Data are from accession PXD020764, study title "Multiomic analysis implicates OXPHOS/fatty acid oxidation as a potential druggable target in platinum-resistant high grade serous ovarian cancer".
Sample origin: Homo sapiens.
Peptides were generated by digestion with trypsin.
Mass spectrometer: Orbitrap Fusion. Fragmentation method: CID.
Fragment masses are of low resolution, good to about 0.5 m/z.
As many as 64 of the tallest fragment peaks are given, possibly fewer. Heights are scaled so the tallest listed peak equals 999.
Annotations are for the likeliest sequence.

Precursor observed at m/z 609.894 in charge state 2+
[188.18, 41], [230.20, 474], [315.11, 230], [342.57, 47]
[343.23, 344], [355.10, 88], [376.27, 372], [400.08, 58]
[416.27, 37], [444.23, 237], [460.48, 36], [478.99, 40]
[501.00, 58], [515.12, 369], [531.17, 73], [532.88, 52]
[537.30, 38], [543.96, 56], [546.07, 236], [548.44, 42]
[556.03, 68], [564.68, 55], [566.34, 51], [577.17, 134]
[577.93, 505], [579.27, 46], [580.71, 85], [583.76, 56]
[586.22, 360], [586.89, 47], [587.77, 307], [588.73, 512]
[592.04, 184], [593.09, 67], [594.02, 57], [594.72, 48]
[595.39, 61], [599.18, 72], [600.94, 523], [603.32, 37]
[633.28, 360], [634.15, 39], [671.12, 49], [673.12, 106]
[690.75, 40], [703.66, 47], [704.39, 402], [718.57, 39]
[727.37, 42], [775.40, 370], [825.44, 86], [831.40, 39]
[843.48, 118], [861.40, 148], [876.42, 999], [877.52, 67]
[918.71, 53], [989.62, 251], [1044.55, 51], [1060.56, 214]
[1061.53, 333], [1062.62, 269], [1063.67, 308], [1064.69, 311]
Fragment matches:
376.27  y1 +K[TMT6plex]
633.28  y3 +SK[Acetyl]
704.39  y4 +A
775.40  y5 +A
876.42  y6 +T
343.23  b1 +[TMT6plex]-I
444.23  b2 +T
515.12  b3 +A
586.22  b4 +A
843.48  b6 +SK[Acetyl]
825.44  b6-H2O
315.11  a1
416.27  a2
600.94  prec-H2O++
634.15  y3 isotope
877.52  y6 isotope
Peptide candidates: {"[TMT6plex]-ITAASK[Acetyl]K[TMT6plex]": "very high, 99%"}
PTMs: a TMT 6/10/11-plex tag on the N-terminus, acetylation on K6 and a TMT 6/10/11-plex tag on K7
Elemental formula: C49[13C]8H101N11[15N]2O15
Calculated monoisotopic mass: 1217.7749 Da
Intensity explained: 45%
Bonds covered: 5 of 6
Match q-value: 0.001
From protein: Large ribosomal subunit protein eL14 (RPL14, P50914)
Position in protein: 166-172
Stretches of unproven order: S5-K6